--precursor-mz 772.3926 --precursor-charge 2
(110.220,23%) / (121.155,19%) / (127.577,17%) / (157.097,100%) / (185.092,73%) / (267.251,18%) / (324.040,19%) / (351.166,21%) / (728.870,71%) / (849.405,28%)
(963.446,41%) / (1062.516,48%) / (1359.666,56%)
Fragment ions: 849.41 y8; 963.45 y9 +N; 1062.52 y10 +V; 728.87 y14++; 185.09 b2 +SP; 351.17 b4-H2O; 157.10 a2
Candidate peptides:
1. SPPSIVNESSGQVSR	0.90
Modifications: none
Calculated monoisotopic mass: 1542.7638 Da
Precursor error: +4.4 ppm
Matched intensity: 71%
From protein: EF-hand domain-containing protein (LOC112278942, A0A2K1L344)
Location: 149-163
Order taken from the database: P3-I5, E8-R15

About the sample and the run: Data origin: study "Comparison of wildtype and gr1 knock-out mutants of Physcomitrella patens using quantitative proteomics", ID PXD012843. Material from Physcomitrium patens was analysed. Protease for the digest: trypsin. Fragmentation by HCD; spectra measured on Q Exactive.